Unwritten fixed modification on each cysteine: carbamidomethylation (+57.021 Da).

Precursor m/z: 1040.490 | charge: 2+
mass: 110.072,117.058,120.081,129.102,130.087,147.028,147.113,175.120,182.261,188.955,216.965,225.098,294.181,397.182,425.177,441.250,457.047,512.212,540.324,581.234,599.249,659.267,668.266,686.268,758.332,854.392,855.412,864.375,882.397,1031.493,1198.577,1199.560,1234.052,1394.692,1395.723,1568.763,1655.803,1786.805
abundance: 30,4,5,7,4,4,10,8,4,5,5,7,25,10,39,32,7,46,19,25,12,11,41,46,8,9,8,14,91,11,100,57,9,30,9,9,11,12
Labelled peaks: [(147.113, "y1 +K"), (294.181, "y2 +F"), (441.250, "y3 +F"), (540.324, "y4 +V"), (1198.577, "y11"), (1394.692, "y13 +PV"), (1568.763, "y15 +SS"), (1655.803, "y16 +S"), (425.177, "b4"), (512.212, "b5 +S"), (599.249, "b6 +S"), (686.268, "b7 +S"), (882.397, "b9 +PV"), (1786.805, "b18"), (129.102, "y1-H2O"), (130.087, "y1-NH3"), (581.234, "b6-H2O"), (668.266, "b7-H2O"), (864.375, "b9-H2O"), (397.182, "a4"), (1031.493, "prec-H2O++"), (225.098, "internal-SH"), (110.072, "H immonium"), (120.081, "F immonium")]
Plausible peptides:
- (ac)-ASSHSSSPVPQGSSSDVFFK (confidence 0.90)
PTMs: acetylation on the N-terminus | Calculated monoisotopic mass: 2078.9545 Da | Species: Homo sapiens | Precursor neutral mass: 2078.965 Da | Residues the ladder does not order: A1-H4, P8-V9, P10-D16

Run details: Taxon: Homo sapiens. Recorded for this sample: strain: HEK293T; material: cells; method: Q Exactive, data-dependent MS/MS. Digest: trypsin. MS2 fragmentation method: HCD.